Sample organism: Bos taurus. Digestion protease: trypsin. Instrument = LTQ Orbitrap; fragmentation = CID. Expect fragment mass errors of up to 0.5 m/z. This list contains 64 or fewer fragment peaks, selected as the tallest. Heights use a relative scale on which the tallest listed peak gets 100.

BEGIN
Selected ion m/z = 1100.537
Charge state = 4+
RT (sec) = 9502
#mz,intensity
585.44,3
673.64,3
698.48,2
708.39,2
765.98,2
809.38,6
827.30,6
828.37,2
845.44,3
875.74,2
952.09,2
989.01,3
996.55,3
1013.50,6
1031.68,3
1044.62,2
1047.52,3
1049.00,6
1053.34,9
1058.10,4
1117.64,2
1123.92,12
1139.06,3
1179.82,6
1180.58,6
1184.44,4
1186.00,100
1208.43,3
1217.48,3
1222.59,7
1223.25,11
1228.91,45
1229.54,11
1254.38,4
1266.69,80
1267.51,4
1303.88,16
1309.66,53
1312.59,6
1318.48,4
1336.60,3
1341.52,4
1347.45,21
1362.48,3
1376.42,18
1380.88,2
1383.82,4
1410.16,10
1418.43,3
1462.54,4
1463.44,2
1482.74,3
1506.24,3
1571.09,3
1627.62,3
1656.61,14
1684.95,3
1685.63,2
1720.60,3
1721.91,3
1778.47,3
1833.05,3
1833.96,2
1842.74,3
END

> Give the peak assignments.
698.48 y(6); 1383.82 y(12); 989.01 y(17)(2+); 1362.48 y(23)(2+); 1462.54 y(25)(2+); 1123.92 y(29)(3+); 1186.00 y(30)(3+); 1228.91 y(31)(3+); 1266.69 y(32)(3+); 1309.66 y(33)(3+); 1376.42 y(35)(3+); 1410.16 y(36)(3+); 845.44 b(8); 1031.68 b(9); 1013.50 b(9)-H2O; 1303.88 y(22)-H2O(2+) or y(33)-NH3(3+)

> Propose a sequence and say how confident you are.
#1 TATSLELEWDNSEAEVQEYKVEYSTLAGEQYHELLVPK 0.98

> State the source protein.
Tenascin-R (TNR, E1BKN2), residues 606 to 643.